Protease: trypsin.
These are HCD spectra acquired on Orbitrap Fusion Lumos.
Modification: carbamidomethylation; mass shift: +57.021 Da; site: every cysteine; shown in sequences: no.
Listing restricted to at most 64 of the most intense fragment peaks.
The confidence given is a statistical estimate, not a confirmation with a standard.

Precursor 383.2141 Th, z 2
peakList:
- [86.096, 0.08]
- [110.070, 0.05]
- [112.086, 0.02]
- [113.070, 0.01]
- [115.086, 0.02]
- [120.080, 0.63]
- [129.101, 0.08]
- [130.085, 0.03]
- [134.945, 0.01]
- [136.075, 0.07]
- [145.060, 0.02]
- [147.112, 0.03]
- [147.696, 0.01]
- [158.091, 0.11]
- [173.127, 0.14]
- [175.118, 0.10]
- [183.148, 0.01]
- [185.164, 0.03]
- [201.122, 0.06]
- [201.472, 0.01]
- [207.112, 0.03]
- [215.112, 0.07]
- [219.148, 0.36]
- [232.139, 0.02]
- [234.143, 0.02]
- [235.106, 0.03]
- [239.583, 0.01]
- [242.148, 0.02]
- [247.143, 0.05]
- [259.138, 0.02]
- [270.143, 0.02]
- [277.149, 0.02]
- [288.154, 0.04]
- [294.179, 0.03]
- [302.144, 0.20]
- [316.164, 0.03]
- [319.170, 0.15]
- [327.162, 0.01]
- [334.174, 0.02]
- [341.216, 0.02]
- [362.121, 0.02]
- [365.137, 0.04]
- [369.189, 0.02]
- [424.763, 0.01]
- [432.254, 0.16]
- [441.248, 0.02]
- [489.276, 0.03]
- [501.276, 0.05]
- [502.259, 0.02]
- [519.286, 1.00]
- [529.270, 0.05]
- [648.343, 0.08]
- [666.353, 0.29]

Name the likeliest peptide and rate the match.
VFSISGR
Conf.: 99%

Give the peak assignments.
mz,ion
519.286,y5
120.080,Imm-F
219.148,a2
666.353,y6
302.144,y3-NH3
432.254,y4
319.170,y3
173.127,SI-CO internal
158.091,y1-NH3
175.118,y1
648.343,y6-H2O
86.096,Imm-L/I
215.112,y2-NH3
201.122,SI internal
501.276,y5-H2O
247.143,b2
288.154,SIS internal
316.164,b3-H2O
235.106,FS internal
207.112,FS-CO internal
270.143,SIS-H2O internal
502.259,y5-NH3
112.086,Imm-R-NH3
145.060,SG internal
334.174,b3
232.139,y2